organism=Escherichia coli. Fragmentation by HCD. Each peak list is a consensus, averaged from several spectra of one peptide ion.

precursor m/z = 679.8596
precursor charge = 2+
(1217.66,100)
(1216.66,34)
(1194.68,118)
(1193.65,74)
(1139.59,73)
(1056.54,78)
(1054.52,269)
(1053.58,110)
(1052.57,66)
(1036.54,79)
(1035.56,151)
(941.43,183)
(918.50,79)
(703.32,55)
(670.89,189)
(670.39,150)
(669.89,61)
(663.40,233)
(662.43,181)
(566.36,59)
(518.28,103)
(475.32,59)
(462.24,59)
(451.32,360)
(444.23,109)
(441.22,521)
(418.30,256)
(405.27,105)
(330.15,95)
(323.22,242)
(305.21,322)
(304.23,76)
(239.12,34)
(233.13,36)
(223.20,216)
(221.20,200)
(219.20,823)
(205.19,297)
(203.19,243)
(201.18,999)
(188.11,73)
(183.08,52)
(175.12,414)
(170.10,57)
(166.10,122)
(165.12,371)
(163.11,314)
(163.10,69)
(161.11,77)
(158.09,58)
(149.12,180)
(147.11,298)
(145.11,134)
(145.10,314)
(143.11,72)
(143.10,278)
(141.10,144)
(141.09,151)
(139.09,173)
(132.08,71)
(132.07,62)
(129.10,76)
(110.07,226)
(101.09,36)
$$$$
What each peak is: 110.07: imm H | 158.09: y1-17 | 175.12: y1 | 305.21: cleaved tag | 418.30: b1 | 441.22: y3 | 703.32: y5 | 918.50: b5 | 941.43: y7
Assignment: [+304.2054]-ITHFDHER - 99%
Modifications: an iTRAQ 8-plex tag on the N-terminus
Formula: C53[13C]7H91N18[15N]O17
Calculated monoisotopic mass: 1357.7046 Da